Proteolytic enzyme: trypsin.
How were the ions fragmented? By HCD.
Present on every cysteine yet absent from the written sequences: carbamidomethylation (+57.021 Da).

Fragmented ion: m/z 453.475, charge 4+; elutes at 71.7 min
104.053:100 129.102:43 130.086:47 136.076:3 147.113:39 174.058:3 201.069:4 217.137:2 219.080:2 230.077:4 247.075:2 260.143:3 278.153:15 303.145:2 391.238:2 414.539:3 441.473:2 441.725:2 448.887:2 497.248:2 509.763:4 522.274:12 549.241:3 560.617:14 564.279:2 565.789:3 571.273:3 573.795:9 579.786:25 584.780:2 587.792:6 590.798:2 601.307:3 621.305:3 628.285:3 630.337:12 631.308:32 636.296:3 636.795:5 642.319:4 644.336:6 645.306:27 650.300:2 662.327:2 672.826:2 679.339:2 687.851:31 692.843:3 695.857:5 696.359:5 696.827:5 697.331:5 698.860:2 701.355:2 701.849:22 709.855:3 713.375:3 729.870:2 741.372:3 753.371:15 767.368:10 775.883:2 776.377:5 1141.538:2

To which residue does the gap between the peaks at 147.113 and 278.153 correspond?
Between the peaks lies a gap of 131.040, matching methionine (M), for which the residue mass is 131.040.

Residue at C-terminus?
Lysine, written K.

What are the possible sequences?
MDNYRIPRENMLMK
Confidence: 0.99
Other contenders: -

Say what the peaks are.
y1 147.11 | y2 278.15 | y3 391.24 | y4 522.27 | y8 2+ 509.76 | y13 3+ 560.62 | b2 247.08 | b10 2+ 645.31 | b12 2+ 767.37 | y1-H2O 129.10 | y1-NH3 130.09 | y2-H2O 260.14 | b10-H2O 2+ 636.30 | b10-NH3 2+ 636.80 | a2 219.08 | int. DN 230.08 | int. PREN 497.25 | int. DNYR 549.24 | int. PRENM 628.29 | int. PRENML 741.37 | imm(M) 104.05 | imm(Y) 136.08

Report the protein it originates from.
Peroxisomal acyl-coenzyme A oxidase 1 (Acox1, Q9R0H0), residues 242 to 255 (other genes whose proteins hold it: 2).

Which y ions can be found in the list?
y1, y2, y3, y4, y8 and y13.

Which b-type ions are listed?
b2, b10 and b12.